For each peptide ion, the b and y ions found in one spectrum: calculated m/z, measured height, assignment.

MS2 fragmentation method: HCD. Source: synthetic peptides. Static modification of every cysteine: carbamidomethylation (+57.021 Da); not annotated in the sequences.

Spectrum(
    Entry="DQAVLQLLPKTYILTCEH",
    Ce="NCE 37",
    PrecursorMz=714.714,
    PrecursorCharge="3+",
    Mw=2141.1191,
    ms2=[(156.077,87,"y1"),(244.093,100,"b2"),(285.119,11,"y2"),(315.130,63,"b3"),(414.198,10,"b4"),(445.150,19,"y3"),(527.282,3,"b5"),(546.198,26,"y4"),(582.790,2,"y9++"),(604.356,2,"b11++"),(631.316,11,"y10++"),(659.282,23,"y5"),(687.858,4,"y11++"),(744.400,4,"y12++"),(768.425,2,"b7"),(772.366,11,"y6"),(864.971,6,"y14++"),(935.429,8,"y7"),(950.024,4,"y16++"),(1036.477,12,"y8"),(1261.625,27,"y10"),(1374.709,3,"y11")]
)

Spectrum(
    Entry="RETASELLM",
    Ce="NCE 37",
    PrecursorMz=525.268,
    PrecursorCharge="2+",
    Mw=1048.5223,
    ms2=[(150.058,23,"y1"),(263.142,9,"y2"),(458.236,4,"b4"),(545.268,5,"b5"),(674.310,100,"b6"),(787.394,49,"b7"),(900.479,8,"b8")]
)

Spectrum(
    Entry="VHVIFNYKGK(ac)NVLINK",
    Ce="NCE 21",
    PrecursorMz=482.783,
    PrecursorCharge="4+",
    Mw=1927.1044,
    ms2=[(147.113,7,"y1"),(237.135,13,"b2"),(244.166,4,"y4++"),(261.156,19,"y2"),(293.700,2,"y5++"),(298.681,1,"b5++"),(336.203,10,"b3"),(355.703,1,"b6++"),(374.240,65,"y3"),(410.233,4,"b10+++"),(448.247,24,"b11+++"),(449.287,16,"b4"),(481.270,23,"b12+++"),(487.324,100,"y4"),(528.332,4,"y9++"),(529.793,2,"b9++"),(586.392,6,"y5"),(596.355,8,"b5"),(609.864,32,"y10++"),(610.353,15,"y15+++"),(614.846,16,"b10++"),(666.885,17,"y11++"),(671.867,75,"b11++"),(700.435,2,"y6"),(710.398,6,"b6"),(721.401,34,"b12++"),(740.420,5,"y12++"),(777.943,2,"b13++"),(873.462,2,"b7"),(927.562,2,"y8")]
)

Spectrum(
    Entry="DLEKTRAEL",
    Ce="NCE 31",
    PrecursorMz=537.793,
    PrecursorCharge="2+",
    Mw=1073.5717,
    ms2=[(132.102,10,"y1"),(229.118,46,"b2"),(358.161,8,"b3"),(359.216,15,"y6++"),(372.206,4,"b6++"),(423.738,35,"y7++"),(472.246,33,"b8++"),(480.280,33,"y8++"),(486.256,3,"b4"),(488.283,13,"y4"),(589.330,67,"y5"),(717.425,85,"y6"),(743.405,6,"b6"),(846.468,100,"y7"),(943.484,5,"b8")]
)

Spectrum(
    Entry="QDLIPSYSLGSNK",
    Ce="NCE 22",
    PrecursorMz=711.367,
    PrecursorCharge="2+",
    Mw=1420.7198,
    ms2=[(244.093,6,"b2"),(357.177,27,"b3"),(405.209,1,"y4"),(470.261,32,"b4"),(476.740,9,"y9++"),(605.325,2,"y6"),(855.421,2,"y8"),(952.473,100,"y9"),(1065.557,7,"y10"),(1178.642,3,"y11")]
)

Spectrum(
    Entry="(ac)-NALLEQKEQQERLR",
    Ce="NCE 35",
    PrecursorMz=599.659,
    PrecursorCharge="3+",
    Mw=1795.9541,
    ms2=[(175.119,10,"y1"),(222.656,1,"y3++"),(228.098,56,"b2"),(288.203,3,"y2"),(341.182,14,"b3"),(415.236,6,"y6++"),(444.304,5,"y3"),(454.266,2,"b4"),(479.757,8,"y7++"),(543.804,14,"y8++"),(607.834,28,"y9++"),(672.355,72,"y10++"),(677.336,2,"b11++"),(701.405,2,"y5"),(711.367,4,"b6"),(728.897,100,"y11++"),(785.439,36,"y12++"),(820.958,21,"y13++"),(829.464,3,"y6"),(958.506,2,"y7")]
)

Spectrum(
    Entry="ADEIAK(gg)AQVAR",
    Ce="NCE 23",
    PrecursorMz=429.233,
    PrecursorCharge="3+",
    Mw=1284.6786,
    ms2=[(175.119,7,"y1"),(187.071,42,"b2"),(237.145,3,"y4++"),(246.156,20,"y2"),(272.664,5,"y5++"),(316.114,37,"b3"),(345.224,39,"y3"),(371.690,3,"b6++"),(393.733,34,"y6++"),(407.209,1,"b7++"),(429.251,100,"y7++"),(471.238,2,"b8++"),(473.283,35,"y4"),(485.793,43,"y8++"),(500.235,8,"b5"),(544.320,57,"y5"),(550.315,32,"y9++"),(607.828,26,"y10++"),(742.373,5,"b6"),(786.458,8,"y6"),(813.410,3,"b7"),(857.495,11,"y7"),(941.469,2,"b8")]
)

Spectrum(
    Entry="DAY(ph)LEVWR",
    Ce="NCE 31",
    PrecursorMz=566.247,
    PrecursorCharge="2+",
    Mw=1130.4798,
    ms2=[(175.119,26,"y1"),(187.071,26,"b2"),(361.198,45,"y2"),(430.101,41,"b3"),(460.267,42,"y3"),(508.734,11,"y7++"),(589.309,71,"y4"),(702.393,100,"y5"),(945.423,91,"y6")]
)

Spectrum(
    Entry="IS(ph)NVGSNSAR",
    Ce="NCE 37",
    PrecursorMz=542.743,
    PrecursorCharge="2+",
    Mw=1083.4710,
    ms2=[(175.119,11,"y1"),(246.156,3,"y2"),(281.090,3,"b2"),(333.188,6,"y3"),(345.680,1,"y7++"),(447.231,9,"y4"),(534.263,20,"y5"),(591.284,100,"y6"),(638.255,1,"b6"),(690.353,18,"y7"),(804.396,12,"y8"),(971.394,2,"y9")]
)

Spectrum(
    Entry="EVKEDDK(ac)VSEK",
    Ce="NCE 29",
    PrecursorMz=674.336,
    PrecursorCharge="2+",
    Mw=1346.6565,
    ms2=[(147.113,20,"y1"),(229.118,5,"b2"),(276.155,6,"y2"),(357.213,4,"b3"),(363.187,33,"y3"),(462.256,5,"y4"),(560.280,100,"y9++"),(609.814,26,"y10++"),(632.361,21,"y5"),(862.415,27,"y7"),(991.458,55,"y8"),(1119.553,27,"y9")]
)

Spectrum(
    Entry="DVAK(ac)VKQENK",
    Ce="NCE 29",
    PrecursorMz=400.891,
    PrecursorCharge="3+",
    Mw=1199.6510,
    ms2=[(147.113,22,"y1"),(215.103,11,"b2"),(261.156,13,"y2"),(286.140,4,"b3"),(323.680,1,"y5++"),(373.214,2,"y6++"),(390.198,2,"y3"),(456.245,1,"b4"),(458.267,21,"y7++"),(493.785,100,"y8++"),(518.257,7,"y4"),(543.319,17,"y9++"),(646.352,16,"y5"),(745.420,25,"y6"),(915.526,1,"y7")]
)